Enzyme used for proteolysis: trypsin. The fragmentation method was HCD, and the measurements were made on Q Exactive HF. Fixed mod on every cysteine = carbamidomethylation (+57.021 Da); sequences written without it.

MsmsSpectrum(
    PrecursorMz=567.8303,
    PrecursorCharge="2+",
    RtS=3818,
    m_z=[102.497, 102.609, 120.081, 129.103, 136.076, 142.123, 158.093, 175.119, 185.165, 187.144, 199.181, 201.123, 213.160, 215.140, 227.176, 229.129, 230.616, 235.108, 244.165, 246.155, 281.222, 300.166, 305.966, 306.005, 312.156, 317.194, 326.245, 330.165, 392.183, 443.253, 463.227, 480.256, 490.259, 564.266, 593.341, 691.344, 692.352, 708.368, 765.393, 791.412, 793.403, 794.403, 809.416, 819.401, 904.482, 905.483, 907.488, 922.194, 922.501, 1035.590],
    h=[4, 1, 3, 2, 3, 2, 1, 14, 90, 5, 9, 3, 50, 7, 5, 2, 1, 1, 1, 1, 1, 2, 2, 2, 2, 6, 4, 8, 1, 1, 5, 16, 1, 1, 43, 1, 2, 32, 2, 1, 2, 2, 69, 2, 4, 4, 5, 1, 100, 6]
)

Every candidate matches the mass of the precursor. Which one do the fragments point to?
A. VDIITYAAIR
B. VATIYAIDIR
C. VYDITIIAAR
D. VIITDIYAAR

VIITDIYAAR (D). The counts of b and y ions that match are 3 for A, 2 for B, 4 for C and 11 for D.

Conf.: 99%
Matched peaks: 136.08: immonium Y, 158.09: y1-NH3, 175.12: y1, 185.17: a2, 187.14: internal IT-CO, 199.18: internal II-CO, 213.16: b2, 215.14: internal IT, 227.18: internal II, 229.13: y2-NH3, 235.11: internal YA, 246.16: y2, 300.17: y3-NH3, 312.16: internal ITD-H2O, 317.19: y3, 326.25: b3, 330.17: internal ITD, 392.18: internal DIY, 443.25: internal IITD, 463.23: y4-NH3, 480.26: y4, 593.34: y5, 691.34: y6-NH3, 708.37: y6, 791.41: y7-H2O, 809.42: y7, 904.48: y8-H2O, 905.48: y8-H2O 13C, 922.50: y8, 1035.59: y9